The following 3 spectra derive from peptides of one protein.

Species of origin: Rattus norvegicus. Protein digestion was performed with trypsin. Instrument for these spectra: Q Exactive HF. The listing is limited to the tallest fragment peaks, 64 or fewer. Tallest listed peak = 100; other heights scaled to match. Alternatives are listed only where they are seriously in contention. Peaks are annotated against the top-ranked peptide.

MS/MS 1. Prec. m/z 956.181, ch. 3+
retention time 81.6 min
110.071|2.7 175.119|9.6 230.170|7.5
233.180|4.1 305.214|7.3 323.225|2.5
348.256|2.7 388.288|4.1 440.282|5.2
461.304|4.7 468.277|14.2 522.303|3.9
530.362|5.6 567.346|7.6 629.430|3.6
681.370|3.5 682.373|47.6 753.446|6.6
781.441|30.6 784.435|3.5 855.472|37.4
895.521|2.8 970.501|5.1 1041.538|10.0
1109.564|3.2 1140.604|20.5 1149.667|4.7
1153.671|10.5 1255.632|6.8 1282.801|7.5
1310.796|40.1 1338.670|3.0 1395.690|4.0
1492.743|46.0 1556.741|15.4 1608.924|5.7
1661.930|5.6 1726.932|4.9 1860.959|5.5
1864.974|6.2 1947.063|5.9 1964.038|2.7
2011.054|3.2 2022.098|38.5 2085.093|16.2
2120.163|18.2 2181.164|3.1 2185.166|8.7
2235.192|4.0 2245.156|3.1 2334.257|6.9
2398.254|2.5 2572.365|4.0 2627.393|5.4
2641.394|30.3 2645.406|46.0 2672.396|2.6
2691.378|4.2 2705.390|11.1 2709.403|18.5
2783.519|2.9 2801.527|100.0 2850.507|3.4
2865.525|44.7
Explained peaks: 175.119 -> y1 | 305.214 -> intact tag | 440.282 -> a1 | 468.277 -> b1 | 522.303 -> y4 | 567.346 -> b2 | 629.430 -> VPK[+304.2071] internal | 682.373 -> b3 | 753.446 -> a4 | 781.441 -> b4 | 784.435 -> y6 | 855.472 -> y7 | 970.501 -> y8 | 1041.538 -> y9 | 1140.604 -> y10 | 1255.632 -> y11 | 1282.801 -> a6 | 1310.796 -> b6 | 1338.670 -> y12-CH4SO | 1395.690 -> y13-CH4SO | 1492.743 -> y14-CH4SO | 1556.741 -> y14 | 1726.932 -> b10 | 2022.098 -> y16-CH4SO | 2185.166 -> y17
Suggested sequence: [+304.2071]-YVDVPK[+304.2071]PGM[+15.9949]DVADAYVTFVR (very strong)

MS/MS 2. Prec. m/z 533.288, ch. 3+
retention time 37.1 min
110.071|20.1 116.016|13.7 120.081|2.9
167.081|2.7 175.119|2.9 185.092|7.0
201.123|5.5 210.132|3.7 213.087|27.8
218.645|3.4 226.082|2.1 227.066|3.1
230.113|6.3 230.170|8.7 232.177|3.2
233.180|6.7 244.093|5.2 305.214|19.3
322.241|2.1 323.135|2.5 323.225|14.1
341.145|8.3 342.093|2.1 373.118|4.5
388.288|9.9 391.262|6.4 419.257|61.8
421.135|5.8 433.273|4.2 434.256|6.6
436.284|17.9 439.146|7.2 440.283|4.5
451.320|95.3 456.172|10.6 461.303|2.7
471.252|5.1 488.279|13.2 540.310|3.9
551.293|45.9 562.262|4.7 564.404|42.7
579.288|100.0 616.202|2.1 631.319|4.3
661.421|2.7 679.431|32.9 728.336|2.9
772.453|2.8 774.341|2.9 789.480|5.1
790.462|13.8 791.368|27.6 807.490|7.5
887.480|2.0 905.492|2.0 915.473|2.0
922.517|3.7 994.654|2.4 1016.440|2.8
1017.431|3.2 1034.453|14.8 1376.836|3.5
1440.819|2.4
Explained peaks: 185.092 -> PD-CO internal | 213.087 -> PD internal | 244.093 -> DQ internal | 305.214 -> intact tag | 341.145 -> PDQ internal | 373.118 -> C[+57.0215]PD internal | 391.262 -> a1 | 419.257 -> b1 | 451.320 -> y1 | 456.172 -> PDQD internal | 551.293 -> a2 | 562.262 -> b2-NH3 | 564.404 -> y2 | 579.288 -> b2 | 661.421 -> y3-H2O | 679.431 -> y3 | 774.341 -> b4-NH3 | 789.480 -> y4-H2O | 790.462 -> y4-NH3 | 791.368 -> b4 | 807.490 -> y4 | 905.492 -> y5-NH3 | 922.517 -> y5 | 1016.440 -> b6-H2O | 1017.431 -> b6-NH3 | 1034.453 -> b6
Suggested sequence: [+304.2071]-NC[+57.0215]PDQDLK[+304.2071] (very strong)

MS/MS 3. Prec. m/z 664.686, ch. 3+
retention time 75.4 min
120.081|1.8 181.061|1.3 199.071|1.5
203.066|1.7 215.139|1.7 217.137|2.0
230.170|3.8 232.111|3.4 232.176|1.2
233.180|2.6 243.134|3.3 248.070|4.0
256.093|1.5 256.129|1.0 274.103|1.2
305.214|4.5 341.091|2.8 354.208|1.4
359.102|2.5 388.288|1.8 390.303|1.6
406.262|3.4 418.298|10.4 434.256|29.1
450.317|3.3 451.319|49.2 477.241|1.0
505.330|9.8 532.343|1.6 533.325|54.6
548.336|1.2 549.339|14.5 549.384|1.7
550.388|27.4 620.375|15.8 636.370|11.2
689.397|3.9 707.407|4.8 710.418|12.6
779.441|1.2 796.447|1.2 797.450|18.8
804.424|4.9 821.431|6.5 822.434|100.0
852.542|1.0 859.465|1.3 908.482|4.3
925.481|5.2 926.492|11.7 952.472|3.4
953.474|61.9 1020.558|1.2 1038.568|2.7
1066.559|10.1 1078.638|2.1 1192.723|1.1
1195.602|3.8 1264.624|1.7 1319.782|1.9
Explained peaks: 203.066 -> SD internal | 215.139 -> IE-CO internal | 243.134 -> IE internal | 248.070 -> SC[+57.0215] internal | 256.093 -> ASD-H2O internal | 274.103 -> ASD internal | 305.214 -> intact tag | 390.303 -> a1 | 418.298 -> b1 | 451.319 -> y1 | 549.339 -> b2 | 550.388 -> y2 | 620.375 -> b3 | 689.397 -> b4-H2O | 707.407 -> b4 | 710.418 -> y3 | 779.441 -> y4-H2O | 797.450 -> y4 | 804.424 -> b5-H2O | 822.434 -> b5 | 908.482 -> y5-H2O | 925.481 -> a6 | 926.492 -> y5 | 953.474 -> b6 | 1038.568 -> a7 | 1066.559 -> b7 | 1195.602 -> b8 | 1264.624 -> b9-H2O
Suggested sequence: [+304.2071]-LMASDMIESC[+57.0215]VK[+304.2071] (very strong)

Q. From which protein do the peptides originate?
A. Calcium-dependent secretion activator 1 (Cadps, Q62717).

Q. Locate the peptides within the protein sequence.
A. NCPDQDLK (500-507), LMASDMIESCVK (1034-1045), YVDVPKPGMDVADAYVTFVR (1155-1174).

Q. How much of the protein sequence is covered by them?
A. 40/1289 residues (3%).